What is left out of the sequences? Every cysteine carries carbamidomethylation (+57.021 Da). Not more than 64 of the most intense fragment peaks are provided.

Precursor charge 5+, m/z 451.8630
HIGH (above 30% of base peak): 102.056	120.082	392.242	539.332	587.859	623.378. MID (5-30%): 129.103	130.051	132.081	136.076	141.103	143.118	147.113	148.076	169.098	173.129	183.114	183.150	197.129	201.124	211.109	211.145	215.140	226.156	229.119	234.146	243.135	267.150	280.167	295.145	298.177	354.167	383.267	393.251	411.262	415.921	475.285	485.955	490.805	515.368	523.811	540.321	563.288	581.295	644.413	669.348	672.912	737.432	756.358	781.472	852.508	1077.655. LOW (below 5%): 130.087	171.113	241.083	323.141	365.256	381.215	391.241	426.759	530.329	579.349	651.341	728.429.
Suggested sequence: PLSIEEIEVAPPKAHEVRIK - 0.99
Modified residues: none | Formula: C102H171N27O30 | Explained intensity: 73% | Bonds covered: 15 of 19 | From protein: Alcohol dehydrogenase class-3 (ADH5, P11766) | Organism: Homo sapiens | Order not fixed by the main ion series: P1-L2, V17-I19
Ions assigned: 147.113 [y1] | 515.368 [y4] | 644.413 [y5] | 781.472 [y6] | 391.241 [y6^2+] | 852.508 [y7] | 426.759 [y7^2+] | 490.805 [y8^2+] | 1077.655 [y9] | 539.332 [y9^2+] | 587.859 [y10^2+] | 392.242 [y10^3+] | 623.378 [y11^2+] | 415.921 [y11^3+] | 672.912 [y12^2+] | 737.432 [y13^2+] | 211.145 [b2] | 298.177 [b3] | 411.262 [b4] | 669.348 [b6] | 129.103 [y1-H2O] | 130.087 [y1-NH3] | 530.329 [y9-H2O^2+] | 579.349 [y10-NH3^2+] | 728.429 [y13-H2O^2+] | 280.167 [b3-H2O] | 393.251 [b4-H2O] | 651.341 [b6-H2O] | 183.150 [a2] | 383.267 [a4] | 141.103 [internal AP-CO] | 143.118 [internal VA-CO] | 169.098 [internal AP] | 171.113 [internal VA] | 173.129 [internal LS-CO] | 183.114 [internal LS-H2O] | 201.124 [internal LS] | 211.109 [internal EV-H2O] | 215.140 [internal IE-CO] | 226.156 [internal PK] | 229.119 [internal EV] | 243.135 [internal IE] | 102.056 [imm. E]

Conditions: Organism of origin: Homo sapiens. Conditions of this sample: method: Q Exactive, LC-MS/MS. The proteins were cleaved with trypsin. Fragmentation used: HCD.